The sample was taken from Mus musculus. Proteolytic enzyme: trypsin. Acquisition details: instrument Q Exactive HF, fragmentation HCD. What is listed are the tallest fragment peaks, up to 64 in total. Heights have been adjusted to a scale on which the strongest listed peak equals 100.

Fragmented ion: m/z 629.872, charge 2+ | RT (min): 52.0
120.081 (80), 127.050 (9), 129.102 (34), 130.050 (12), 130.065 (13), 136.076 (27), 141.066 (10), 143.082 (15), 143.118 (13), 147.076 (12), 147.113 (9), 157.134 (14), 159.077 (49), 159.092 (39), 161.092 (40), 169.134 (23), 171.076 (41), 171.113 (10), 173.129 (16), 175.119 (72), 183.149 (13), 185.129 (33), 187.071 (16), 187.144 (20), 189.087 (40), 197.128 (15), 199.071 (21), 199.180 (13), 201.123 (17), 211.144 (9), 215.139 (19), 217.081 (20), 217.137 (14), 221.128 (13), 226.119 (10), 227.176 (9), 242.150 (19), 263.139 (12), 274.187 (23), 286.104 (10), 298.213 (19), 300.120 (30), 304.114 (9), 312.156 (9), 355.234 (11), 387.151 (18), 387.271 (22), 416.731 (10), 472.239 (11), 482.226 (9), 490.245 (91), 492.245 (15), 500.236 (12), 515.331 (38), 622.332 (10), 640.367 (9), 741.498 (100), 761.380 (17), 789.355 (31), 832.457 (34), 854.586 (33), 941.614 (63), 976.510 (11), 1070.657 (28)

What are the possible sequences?
TSESLILQLVR
Probability: 99%

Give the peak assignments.
* 175.119 = y1
* 274.187 = y2
* 387.271 = y3
* 515.331 = y4
* 741.498 = y6
* 854.586 = y7
* 941.614 = y8
* 1070.657 = y9
* 189.087 = b2
* 171.076 = b2-H2O
* 300.120 = b3-H2O
* 387.151 = b4-H2O
* 500.236 = b5-H2O
* 161.092 = a2
* 286.104 = int(SES-H2O)
* 304.114 = int(SES)
* 355.234 = int(ILQ)